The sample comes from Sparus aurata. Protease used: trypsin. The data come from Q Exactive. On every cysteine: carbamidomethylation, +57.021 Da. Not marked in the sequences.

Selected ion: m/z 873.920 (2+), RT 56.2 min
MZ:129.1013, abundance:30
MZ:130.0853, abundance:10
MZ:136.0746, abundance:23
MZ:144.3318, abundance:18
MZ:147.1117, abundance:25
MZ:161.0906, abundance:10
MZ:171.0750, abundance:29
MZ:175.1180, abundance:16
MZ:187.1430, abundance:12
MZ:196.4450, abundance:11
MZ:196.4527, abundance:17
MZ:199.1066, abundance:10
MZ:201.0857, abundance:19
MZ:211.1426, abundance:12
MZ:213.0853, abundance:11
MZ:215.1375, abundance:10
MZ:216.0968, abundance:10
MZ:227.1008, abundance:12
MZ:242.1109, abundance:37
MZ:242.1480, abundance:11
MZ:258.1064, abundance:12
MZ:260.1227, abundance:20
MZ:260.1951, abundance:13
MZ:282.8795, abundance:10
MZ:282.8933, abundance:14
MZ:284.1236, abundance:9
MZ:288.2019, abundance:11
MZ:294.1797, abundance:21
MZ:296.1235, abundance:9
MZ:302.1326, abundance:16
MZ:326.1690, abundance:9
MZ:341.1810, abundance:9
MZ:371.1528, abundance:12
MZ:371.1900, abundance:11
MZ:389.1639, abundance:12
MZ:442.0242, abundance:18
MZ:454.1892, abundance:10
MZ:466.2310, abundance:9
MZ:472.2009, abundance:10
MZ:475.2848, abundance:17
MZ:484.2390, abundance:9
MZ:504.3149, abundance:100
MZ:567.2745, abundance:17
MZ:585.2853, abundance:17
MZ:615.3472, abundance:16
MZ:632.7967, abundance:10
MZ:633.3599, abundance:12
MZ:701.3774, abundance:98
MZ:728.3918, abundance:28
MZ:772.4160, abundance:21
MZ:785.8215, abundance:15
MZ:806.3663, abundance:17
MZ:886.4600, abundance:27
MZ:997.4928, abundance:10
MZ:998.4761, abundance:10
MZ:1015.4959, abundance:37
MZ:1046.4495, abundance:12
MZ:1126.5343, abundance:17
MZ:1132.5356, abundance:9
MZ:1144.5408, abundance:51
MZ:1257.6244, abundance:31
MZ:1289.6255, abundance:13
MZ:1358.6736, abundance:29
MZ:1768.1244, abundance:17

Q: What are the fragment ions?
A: 129.1013 y1-H2O; 130.0853 y1-NH3; 147.1117 y1; 161.0906 a2; 171.0750 b2-H2O; 187.1430 TL-CO internal; 199.1066 PE-CO internal; 201.0857 AE internal; 215.1375 TL internal; 216.0968 SQ internal; 227.1008 PE internal; 242.1109 b3-H2O; 242.1480 QL internal; 260.1227 b3; 260.1951 y2; 284.1236 AET-H2O internal; 302.1326 AET internal; 371.1528 b4-H2O; 389.1639 b4; 472.2009 b5-H2O; 475.2848 y4; 585.2853 b6-H2O; 701.3774 y6; 772.4160 y7; 886.4600 y8; 997.4928 y9-H2O; 998.4761 y9-NH3; 1015.4959 y9; 1046.4495 b10; 1126.5343 y10-H2O; 1144.5408 y10; 1257.6244 y11; 1358.6736 y12

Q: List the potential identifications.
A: {"TSAETLEENAPESQLK": 0.99}

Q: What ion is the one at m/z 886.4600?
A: m/z 886.4600: y8, the last 8 residues (NAPESQLK), charge 1+.

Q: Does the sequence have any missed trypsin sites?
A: No missed sites.